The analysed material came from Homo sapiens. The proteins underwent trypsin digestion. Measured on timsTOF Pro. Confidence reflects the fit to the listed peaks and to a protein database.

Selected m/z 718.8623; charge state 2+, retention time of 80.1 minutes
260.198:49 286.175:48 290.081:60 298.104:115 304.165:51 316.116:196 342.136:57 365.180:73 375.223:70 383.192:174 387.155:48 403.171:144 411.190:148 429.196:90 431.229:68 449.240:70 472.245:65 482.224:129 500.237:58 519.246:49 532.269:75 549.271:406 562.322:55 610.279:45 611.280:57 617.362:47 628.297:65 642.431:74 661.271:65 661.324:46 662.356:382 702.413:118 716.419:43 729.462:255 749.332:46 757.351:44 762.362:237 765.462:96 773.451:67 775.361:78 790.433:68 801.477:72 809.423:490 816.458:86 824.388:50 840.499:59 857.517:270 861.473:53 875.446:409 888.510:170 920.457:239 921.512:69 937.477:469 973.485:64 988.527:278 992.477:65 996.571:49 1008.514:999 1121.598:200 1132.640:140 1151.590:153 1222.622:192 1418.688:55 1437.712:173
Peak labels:
260.20  y2+
290.08  C(pam)D internal
298.10  b3-H2O+
316.12  b3+
375.22  y3+
411.19  b4-H2O+
429.20  b4+
482.22  b5-H2O+
500.24  b5+
549.27  y4+
610.28  b6-H2O+
628.30  b6+
662.36  y5+
757.35  b7-H2O+
775.36  b7+
809.42  y6+
920.46  y7-NH3+
937.48  y7+
1008.51  y8+
1121.60  y9+
Sequence: EGEIAQFLC(pam)DIK (confidence 0.99)
Theoretical neutral mass: 1435.7017 Da; Error: +5.8 ppm; Explained intensity: 48%; Backbone bonds with an ion: 8 of 11; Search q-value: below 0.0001; Source protein: AH receptor-interacting protein (AIP, O00170); Location: 82-93; Protein's organism: Homo sapiens; Measured neutral mass: 1435.710 Da; Residues the ladder does not order: E1-E3, I11-K12